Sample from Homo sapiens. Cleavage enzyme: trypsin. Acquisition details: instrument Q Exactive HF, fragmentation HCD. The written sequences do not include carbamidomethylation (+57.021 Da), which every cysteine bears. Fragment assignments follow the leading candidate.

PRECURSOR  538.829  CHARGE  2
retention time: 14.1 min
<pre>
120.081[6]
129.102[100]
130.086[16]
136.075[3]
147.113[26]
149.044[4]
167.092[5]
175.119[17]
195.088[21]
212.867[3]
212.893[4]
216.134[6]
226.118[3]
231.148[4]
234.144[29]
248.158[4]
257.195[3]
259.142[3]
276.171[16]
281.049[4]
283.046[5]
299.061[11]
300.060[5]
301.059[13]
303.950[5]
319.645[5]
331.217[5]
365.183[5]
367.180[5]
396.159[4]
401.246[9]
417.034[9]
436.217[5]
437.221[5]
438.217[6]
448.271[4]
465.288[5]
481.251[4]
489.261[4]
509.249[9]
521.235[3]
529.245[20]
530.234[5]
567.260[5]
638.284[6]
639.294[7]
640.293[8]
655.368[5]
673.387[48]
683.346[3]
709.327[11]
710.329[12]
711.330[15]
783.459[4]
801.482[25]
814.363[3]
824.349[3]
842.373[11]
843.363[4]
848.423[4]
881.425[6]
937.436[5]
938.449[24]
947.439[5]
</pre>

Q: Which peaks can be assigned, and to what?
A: 147.113 is y1, 248.158 is y2, 448.271 is y4, 673.387 is y6, 801.482 is y7, 401.246 is y7^2, 465.288 is y8^2, 276.171 is b2, 129.102 is y1-18, 130.086 is y1-17, 655.368 is y6-18, 259.142 is b2-17, 120.081 is imm. F

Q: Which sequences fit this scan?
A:
1) FKKPQSLTK (confident)
Probable co-eluting peptide: HGSNIEAMSK [z=2] - 195.088 is b2, 234.144 is y2, 365.183 is y3, 509.249 is b5, 638.284 is b6, 709.327 is b7